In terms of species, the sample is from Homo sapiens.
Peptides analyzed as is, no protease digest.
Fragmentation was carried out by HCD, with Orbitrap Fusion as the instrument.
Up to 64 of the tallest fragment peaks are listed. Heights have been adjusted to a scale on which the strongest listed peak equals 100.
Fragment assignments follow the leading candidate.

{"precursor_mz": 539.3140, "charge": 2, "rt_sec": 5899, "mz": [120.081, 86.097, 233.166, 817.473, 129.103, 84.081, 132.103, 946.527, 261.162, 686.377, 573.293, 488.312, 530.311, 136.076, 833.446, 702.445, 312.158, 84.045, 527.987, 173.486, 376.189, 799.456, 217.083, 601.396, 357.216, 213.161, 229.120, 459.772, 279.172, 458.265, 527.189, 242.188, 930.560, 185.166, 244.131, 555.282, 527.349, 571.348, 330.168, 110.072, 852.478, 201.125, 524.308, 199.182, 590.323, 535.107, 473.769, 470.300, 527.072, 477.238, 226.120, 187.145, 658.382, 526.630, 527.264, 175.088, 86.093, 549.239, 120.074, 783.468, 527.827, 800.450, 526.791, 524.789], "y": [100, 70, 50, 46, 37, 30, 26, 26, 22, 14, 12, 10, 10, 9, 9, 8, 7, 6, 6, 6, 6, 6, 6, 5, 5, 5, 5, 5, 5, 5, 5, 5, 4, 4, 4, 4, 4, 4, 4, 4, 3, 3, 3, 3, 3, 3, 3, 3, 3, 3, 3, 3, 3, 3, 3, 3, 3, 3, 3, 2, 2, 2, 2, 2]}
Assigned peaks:
* 120.081 = immonium F
* 86.097 = immonium L/I
* 233.166 = a2
* 817.473 = y7
* 84.081 = immonium K-NH3
* 132.103 = y1
* 946.527 = b8
* 261.162 = b2
* 488.312 = y4
* 530.311 = prec-H2O++
* 833.446 = b7
* 702.445 = y6
* 312.158 = LDT-H2O internal
* 376.189 = b3
* 799.456 = y7-H2O
* 217.083 = DT internal
* 601.396 = y5
* 357.216 = LKD internal
* 229.120 = LD internal
* 458.265 = DTLK internal
* 242.188 = LK internal
* 930.560 = y8
* 244.131 = KD internal
* 330.168 = LDT internal
* 201.125 = LD-CO internal
* 590.323 = b5
* 473.769 = b8++
* 470.300 = y4-H2O
* 477.238 = b4
* 800.450 = y7-NH3
Peptide call: FLDTLKDLI
Est. probability: 0.99
Alternative assignments: none
PTMs: none
Chemical formula: C51H84N10O15
Calculated mass: 1076.6118 Da
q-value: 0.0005
From protein: AP-1 complex subunit beta-1 (AP1B1, Q10567)
Species: Homo sapiens